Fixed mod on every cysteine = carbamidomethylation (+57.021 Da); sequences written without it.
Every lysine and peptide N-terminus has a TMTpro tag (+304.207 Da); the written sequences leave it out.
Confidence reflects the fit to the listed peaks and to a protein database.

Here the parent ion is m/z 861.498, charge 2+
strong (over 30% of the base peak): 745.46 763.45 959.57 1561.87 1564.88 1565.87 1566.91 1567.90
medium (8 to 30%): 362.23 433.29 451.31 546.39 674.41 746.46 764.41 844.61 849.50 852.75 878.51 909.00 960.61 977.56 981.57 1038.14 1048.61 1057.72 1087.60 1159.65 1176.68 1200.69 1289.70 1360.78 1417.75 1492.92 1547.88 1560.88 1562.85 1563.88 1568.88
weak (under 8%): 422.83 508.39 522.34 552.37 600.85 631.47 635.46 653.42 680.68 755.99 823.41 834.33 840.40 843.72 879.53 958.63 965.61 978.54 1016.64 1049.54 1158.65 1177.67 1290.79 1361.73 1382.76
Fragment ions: y(6) at 763.45 | b(7) at 959.57 | b(5) at 745.46 | b(4) at 674.41 | y(9) at 1048.61 | y(10) at 1176.68 | b(2) at 433.29 | b(3) at 546.39 | y(11) at 1289.70 | b(6) at 844.61 | y(6) 13C at 764.41 | y(7) at 878.51 | p-18^2 at 852.75 | b(9) at 1200.69 | b(7) 13C at 960.61 | y(8) at 977.56 | y(10)-17 at 1159.65 | y(12) at 1360.78 | b(8) at 1087.60 | b(12) at 1547.88 | b(1) at 362.23 | y(9) 13C at 1049.54 | y(5) at 635.46 | y(4) at 522.34 | y(10) 13C at 1177.67 | y(11) 13C at 1290.79 | y(7) 13C at 879.53 | y(10)-18 at 1158.65 | y(8) 13C at 978.54 | b(11)-18 at 1382.76 | y(12) 13C at 1361.73
Proposed peptide: GALQAVDQLSLFR (99%)
Modifications: only the fixed ones | Theoretical neutral mass: 1720.9797 Da | Matched intensity: 54% | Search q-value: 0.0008 | Protein match: 2-hydroxyacyl-CoA lyase 2 (ILVBL, A1L0T0) | Protein positions: 158-170 | Organism: Homo sapiens | Stretches of unproven order: S10-F12

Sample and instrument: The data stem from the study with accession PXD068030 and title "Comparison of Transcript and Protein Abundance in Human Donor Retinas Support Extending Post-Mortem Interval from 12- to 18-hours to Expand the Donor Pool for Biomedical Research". The specimen is from Homo sapiens. Experimental condition: material: retina (macular punch inferior to fovea); mixed in multiplex: post-mortem interval 12 h and 18 h, 7 donors; fraction: high pH fraction 30% acetonitrile. Proteolytic enzyme: trypsin. Fragmentation by CID; spectra measured on Orbitrap Eclipse. Fragment m/z values are accurate only to about 0.5.